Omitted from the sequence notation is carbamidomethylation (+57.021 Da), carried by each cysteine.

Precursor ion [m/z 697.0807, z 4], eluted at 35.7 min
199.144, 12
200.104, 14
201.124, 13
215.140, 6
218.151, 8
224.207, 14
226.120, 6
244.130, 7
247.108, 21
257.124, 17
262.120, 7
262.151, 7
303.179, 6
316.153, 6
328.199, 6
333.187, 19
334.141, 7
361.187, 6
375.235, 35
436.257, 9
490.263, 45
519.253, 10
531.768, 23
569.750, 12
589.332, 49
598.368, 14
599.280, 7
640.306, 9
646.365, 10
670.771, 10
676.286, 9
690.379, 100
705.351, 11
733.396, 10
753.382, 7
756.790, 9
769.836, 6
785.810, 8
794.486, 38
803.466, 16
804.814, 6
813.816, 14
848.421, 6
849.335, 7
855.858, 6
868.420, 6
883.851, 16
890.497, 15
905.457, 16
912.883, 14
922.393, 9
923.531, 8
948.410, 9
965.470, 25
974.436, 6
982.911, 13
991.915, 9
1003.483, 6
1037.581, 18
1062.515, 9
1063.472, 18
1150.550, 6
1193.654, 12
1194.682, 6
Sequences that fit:
#1 VVPSDREVSHDDSDGDGGASITVDLSR - 90%
PTMs: none | Elemental formula: C112H181N35O48 | Mass error: +5.0 ppm | Explained intensity: 38% | Cleavages seen: 11 of 26 | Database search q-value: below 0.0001
Peak labels:
m/z 262.15: y2
m/z 375.24: y3
m/z 490.26: y4
m/z 589.33: y5
m/z 690.38: y6
m/z 803.47: y7
m/z 890.50: y8
m/z 199.14: b2
m/z 769.84: b14^2
m/z 855.86: b16^2
m/z 912.88: b18^2
m/z 948.41: b19^2
m/z 991.92: b20^2
m/z 982.91: b20-H2O^2
m/z 316.15: EVS internal

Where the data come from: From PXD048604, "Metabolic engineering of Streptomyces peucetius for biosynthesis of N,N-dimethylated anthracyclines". The sample material stems from Streptomyces peucetius subsp. caesius. Digestion enzyme: trypsin. Instrument: Q Exactive HF (fragmentation by HCD).